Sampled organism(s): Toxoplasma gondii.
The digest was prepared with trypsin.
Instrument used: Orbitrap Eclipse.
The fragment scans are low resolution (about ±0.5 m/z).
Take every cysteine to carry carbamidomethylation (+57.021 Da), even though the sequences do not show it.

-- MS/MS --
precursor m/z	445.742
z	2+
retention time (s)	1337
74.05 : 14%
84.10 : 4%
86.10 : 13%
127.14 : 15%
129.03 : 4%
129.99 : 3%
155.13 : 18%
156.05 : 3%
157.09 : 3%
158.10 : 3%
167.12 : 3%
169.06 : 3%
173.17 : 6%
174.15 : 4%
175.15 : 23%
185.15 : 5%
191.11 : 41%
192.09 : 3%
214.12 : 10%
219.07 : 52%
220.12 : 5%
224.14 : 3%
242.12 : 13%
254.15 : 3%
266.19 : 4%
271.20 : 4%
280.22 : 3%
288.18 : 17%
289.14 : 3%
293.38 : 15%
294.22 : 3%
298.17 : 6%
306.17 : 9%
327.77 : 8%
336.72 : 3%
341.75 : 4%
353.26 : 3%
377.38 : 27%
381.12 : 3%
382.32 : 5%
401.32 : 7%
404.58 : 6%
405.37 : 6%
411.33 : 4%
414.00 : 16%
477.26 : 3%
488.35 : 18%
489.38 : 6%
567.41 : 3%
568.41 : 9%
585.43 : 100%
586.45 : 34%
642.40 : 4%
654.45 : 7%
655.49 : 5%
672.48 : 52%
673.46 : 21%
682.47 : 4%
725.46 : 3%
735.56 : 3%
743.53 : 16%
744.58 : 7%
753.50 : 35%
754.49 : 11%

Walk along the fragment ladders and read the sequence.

A neutral mass of 889.469 Da follows from the precursor at m/z 445.742 with charge 2+.

Here is the y series, read from the C-terminus and starting from water plus a proton (19.018):
y1 175.15: +156.13 = R
y3 401.32: +226.17 = maybe E + P, or L/I + L/I; order not shown
y4 488.35: +87.03 = S
y5 585.43: +97.08 = P
y6 672.48: +87.05 = S
y7 743.53: +71.05 = A
From the end of the y ladder to the whole peptide (MH+): 146.95 = possibly F, or M(+15.99)

b ladder, starting at 1.007 for a proton, read from the N-terminus:
b2 219.07: +218.06 = maybe A + F, or A + M(+15.99), or M + S; order not shown
b3 306.17: +87.10 = S

From these steps alone: [146.95 Da]ASPS[226.17 Da]R.

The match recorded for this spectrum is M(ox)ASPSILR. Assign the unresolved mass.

146.95: M(ox), 147.035 by calculation
226.17: IL, 226.168 by calculation
Whole peptide: calculated 889.469 Da, measured 889.469.

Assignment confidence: very high, 99%
Explained peaks: 175.15 is y1+, 401.32 is y3+, 488.35 is y4+, 585.43 is y5+, 293.38 is y5++, 672.48 is y6+, 336.72 is y6++, 743.53 is y7+, 219.07 is b2+, 306.17 is b3+, 271.20 is y2-NH3+, 567.41 is y5-H2O+, 568.41 is y5-NH3+, 654.45 is y6-H2O+, 327.77 is y6-H2O++, 725.46 is y7-H2O+, 191.11 is a2+, 288.18 is b3-H2O+ or y2+, 86.10 is imm. L/I, 489.38 is y4+ isotope, 586.45 is y5+ isotope, 673.46 is y6+ isotope, 744.58 is y7+ isotope